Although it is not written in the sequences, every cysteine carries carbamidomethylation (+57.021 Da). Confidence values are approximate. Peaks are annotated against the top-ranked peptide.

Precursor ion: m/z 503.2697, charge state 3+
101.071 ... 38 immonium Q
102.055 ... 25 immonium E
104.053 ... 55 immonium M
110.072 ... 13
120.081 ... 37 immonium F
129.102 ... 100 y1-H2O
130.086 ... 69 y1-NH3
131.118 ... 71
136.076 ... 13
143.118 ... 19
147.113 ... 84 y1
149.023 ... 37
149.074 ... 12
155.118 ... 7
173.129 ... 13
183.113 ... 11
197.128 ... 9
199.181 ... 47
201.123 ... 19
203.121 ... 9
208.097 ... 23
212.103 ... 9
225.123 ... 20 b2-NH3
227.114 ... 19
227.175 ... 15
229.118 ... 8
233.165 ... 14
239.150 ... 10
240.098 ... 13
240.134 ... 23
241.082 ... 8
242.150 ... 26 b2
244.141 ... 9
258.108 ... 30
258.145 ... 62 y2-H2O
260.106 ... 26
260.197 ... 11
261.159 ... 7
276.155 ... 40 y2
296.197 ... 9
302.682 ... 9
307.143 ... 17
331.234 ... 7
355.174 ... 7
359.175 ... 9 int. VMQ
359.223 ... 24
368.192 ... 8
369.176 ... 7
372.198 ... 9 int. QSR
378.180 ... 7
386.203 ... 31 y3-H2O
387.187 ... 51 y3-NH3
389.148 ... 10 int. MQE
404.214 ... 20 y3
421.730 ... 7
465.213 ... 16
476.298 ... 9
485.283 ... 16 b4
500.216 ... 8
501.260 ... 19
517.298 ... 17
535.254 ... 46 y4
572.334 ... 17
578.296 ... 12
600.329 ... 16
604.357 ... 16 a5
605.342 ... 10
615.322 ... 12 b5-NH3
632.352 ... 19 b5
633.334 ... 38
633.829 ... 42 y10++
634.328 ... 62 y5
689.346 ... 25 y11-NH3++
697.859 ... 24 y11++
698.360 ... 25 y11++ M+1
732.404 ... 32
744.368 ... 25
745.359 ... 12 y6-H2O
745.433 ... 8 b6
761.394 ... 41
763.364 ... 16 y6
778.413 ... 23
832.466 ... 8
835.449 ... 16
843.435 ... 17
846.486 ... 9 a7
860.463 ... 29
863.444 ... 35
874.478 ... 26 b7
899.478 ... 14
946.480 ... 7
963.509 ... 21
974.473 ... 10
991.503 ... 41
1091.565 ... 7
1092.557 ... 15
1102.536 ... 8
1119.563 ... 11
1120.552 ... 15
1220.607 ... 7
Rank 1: LQSRFLEVMQEK - 99%
Calculated monoisotopic mass: 1506.7864 Da
Precursor mass error: +0.5 ppm
Intensity explained: 47%
Residues the ladder does not order: S3-R4

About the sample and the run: This sample is of Mus musculus origin. The protein sample was treated with trypsin for digestion. Dissociation method: HCD.